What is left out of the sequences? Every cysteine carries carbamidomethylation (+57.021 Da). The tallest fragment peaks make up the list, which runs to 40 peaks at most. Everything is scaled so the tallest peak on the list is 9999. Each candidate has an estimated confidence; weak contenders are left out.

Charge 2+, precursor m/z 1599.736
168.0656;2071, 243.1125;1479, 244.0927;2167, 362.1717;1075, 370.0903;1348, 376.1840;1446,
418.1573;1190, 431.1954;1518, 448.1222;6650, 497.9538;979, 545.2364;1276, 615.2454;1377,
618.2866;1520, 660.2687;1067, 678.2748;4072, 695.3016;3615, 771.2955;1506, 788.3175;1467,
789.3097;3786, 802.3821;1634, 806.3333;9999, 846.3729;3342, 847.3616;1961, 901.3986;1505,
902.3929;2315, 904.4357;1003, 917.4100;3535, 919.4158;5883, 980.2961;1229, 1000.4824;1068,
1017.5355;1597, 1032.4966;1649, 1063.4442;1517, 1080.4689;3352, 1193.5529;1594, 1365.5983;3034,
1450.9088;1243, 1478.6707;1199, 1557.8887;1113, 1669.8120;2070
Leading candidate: [+26.0157]-FSTSNDQIISPASQM[+15.9949]ALGDIYANNNQNDK (prob. 0.40)
Neutral mass: 3197.457 Da
Assignments:
m/z 376.1840: y3
m/z 618.2866: y5
m/z 846.3729: y7
m/z 917.4100: y8
m/z 1080.4689: y9
m/z 1193.5529: y10
m/z 1365.5983: y12
m/z 362.1717: b3
m/z 678.2748: b6
m/z 806.3333: b7
m/z 919.4158: b8
m/z 1032.4966: b9
m/z 1063.4442: y9-NH3
m/z 243.1125: b2-H2O
m/z 431.1954: b4-H2O
m/z 545.2364: b5-H2O
m/z 660.2687: b6-H2O
m/z 788.3175: b7-H2O
m/z 789.3097: b7-NH3
m/z 901.3986: b8-H2O
m/z 902.3929: b8-NH3
m/z 244.0927: int. DQ
m/z 418.1573: int. TSND

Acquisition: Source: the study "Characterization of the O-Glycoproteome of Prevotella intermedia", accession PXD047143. organism=Prevotella intermedia ATCC 25611 = DSM 20706. The sample: strain: ATCC 25611. The digesting enzyme was trypsin. Measurements were performed with Orbitrap Fusion Lumos as the instrument.